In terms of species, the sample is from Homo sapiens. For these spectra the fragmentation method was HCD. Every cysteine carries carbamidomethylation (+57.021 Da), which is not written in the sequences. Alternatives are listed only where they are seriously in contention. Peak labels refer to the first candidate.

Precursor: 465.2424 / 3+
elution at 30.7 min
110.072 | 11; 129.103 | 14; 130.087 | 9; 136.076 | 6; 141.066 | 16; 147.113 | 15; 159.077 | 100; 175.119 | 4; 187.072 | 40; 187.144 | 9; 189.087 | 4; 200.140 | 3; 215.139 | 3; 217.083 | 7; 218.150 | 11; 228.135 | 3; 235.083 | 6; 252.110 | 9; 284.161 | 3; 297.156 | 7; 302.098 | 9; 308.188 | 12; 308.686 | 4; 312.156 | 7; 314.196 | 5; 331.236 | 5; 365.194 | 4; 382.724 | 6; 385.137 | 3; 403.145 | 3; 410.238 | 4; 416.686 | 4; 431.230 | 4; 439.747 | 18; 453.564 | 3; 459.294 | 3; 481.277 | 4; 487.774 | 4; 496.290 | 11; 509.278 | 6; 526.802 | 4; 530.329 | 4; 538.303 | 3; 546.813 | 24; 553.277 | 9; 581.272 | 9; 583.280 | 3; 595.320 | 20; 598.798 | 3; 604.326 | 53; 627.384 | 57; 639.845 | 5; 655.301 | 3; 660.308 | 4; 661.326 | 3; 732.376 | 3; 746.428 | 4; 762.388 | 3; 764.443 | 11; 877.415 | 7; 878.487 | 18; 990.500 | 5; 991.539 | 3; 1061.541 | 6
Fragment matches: 147.113 [y1 +K], 218.150 [y2 +A], 331.236 [y3 +L], 459.294 [y4 +Q], 530.329 [y5 +A], 627.384 [y6 +P], 314.196 [y6^2], 764.443 [y7 +H], 382.724 [y7^2], 878.487 [y8 +N], 439.747 [y8^2], 496.290 [y9^2 +I], 546.813 [y10^2 +T], 604.326 [y11^2 +D], 639.845 [y12^2 +A], 187.072 [b2 +DA], 302.098 [b3 +D], 403.145 [b4 +T], 129.103 [y1-H2O], 130.087 [y1-NH3], 200.140 [y2-H2O], 431.230 [y8-NH3^2], 487.774 [y9-NH3^2], 538.303 [y10-NH3^2], 595.320 [y11-H2O^2], 385.137 [b4-H2O], 159.077 [a2], 187.144 [internal-TI-CO], 189.087 [internal-DT-CO], 215.139 [internal-TI], 217.083 [internal-DT], 228.135 [internal-IN], 252.110 [internal-NH], 297.156 [internal-PAQ], 365.194 [internal-INH], 410.238 [internal-PAQL], 481.277 [internal-PAQLA], 110.072 [imm(H)]
Assignment: DADTINHPAQLAK, confident, 99%
PTMs: none; Molecular formula: C59H96N18O21; Calculated mass: 1392.6997 Da; Precursor error: +4.0 ppm; Bond coverage: 12 of 12; Protein's organism: Homo sapiens